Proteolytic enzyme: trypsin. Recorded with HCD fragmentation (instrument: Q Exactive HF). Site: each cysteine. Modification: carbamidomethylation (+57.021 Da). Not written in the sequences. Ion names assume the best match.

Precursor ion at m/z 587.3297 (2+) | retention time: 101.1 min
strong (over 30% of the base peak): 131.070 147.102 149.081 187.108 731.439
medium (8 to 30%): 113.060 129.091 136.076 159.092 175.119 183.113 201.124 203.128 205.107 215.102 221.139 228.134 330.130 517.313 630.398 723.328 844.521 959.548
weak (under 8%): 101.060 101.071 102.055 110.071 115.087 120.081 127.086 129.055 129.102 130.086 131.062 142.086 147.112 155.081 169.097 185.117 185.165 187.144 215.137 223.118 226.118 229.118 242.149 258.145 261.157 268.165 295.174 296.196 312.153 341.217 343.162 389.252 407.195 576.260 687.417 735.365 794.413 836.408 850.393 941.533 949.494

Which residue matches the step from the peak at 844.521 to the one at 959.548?
Observed difference: 115.027. Matching residue: aspartate (D). Residue mass: 115.027.

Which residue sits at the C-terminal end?
R, arginine.

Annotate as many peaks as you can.
- 101.071: imm. Q
- 175.119: y1
- 187.108: a2
- 215.102: b2
- 330.130: b3
- 389.252: y3
- 517.313: y4
- 630.398: y5
- 731.439: y6
- 844.521: y7
- 941.533: y8-H2O
- 959.548: y8

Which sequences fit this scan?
{"DVDITIQTLR": "high"}

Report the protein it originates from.
Uncharacterized protein (CHLRE_17g732150v5, A8JFD9), residues 161 to 170.

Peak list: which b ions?
b2 and b3.

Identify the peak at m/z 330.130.
The peak at m/z 330.130 is the ion b3, which here means the first 3 residues (DVD), charge 1+.

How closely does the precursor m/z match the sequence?
Calc. m/z 587.3273, error +4.0 ppm.